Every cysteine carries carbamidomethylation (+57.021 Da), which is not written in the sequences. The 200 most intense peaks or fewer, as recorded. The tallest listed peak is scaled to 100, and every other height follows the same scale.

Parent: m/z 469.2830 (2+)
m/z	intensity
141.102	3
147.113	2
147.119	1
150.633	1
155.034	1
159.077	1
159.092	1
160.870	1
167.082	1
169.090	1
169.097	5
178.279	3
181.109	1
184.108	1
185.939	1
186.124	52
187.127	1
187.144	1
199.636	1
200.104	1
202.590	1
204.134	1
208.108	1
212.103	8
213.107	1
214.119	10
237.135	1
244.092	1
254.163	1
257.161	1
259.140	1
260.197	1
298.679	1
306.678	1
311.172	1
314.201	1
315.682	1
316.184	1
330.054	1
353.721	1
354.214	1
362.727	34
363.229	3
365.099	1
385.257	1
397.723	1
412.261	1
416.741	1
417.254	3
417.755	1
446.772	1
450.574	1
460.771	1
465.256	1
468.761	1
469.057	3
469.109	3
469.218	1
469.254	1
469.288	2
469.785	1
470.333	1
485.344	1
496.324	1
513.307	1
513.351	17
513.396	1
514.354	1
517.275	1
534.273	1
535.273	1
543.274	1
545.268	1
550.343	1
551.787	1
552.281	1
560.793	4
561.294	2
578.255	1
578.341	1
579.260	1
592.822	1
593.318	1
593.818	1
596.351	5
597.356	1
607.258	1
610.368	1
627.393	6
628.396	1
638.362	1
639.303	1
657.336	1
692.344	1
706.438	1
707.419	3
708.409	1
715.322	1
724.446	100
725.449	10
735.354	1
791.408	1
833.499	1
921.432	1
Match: NVPNPRIK (prob. 0.99)
PTMs: none
Formula: C41H72N14O11
Theoretical neutral mass: 936.5505 Da
Precursor mass error: +1.0 ppm
Backbone bonds with an ion: 6 of 7
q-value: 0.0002
Source protein: Death-associated protein kinase 3 (DAPK3, O43293)
Protein's organism: Homo sapiens
Measured neutral mass: 936.551 Da
Order not shown by the fragments: P5-R6
Peak assignments:
m/z 147.113: y1+
m/z 184.108: int PN-CO
m/z 186.124: a2+
m/z 187.127: a2+ isotope
m/z 212.103: int PN
m/z 213.107: int PN isotope
m/z 214.119: b2+
m/z 254.163: int PR
m/z 260.197: y2+
m/z 311.172: b3+
m/z 314.201: y5++
m/z 354.214: y6-NH3++
m/z 362.727: y6++
m/z 363.229: y6++ isotope
m/z 412.261: y7++
m/z 460.771: prec-NH3++
m/z 465.256: int PNPR
m/z 496.324: y4-NH3+
m/z 513.351: y4+
m/z 514.354: y4+ isotope
m/z 578.341: int PNPRI
m/z 610.368: y5-NH3+
m/z 627.393: y5+
m/z 628.396: y5+ isotope
m/z 707.419: y6-NH3+
m/z 724.446: y6+
m/z 725.449: y6+ isotope

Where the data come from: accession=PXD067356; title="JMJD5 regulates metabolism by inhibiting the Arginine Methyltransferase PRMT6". Species listed for the study: Homo sapiens and Mus musculus. Sample details: genotype: JMJD5 wild type. Digestion enzyme: trypsin. Spectra were recorded on Orbitrap Fusion Lumos using HCD fragmentation.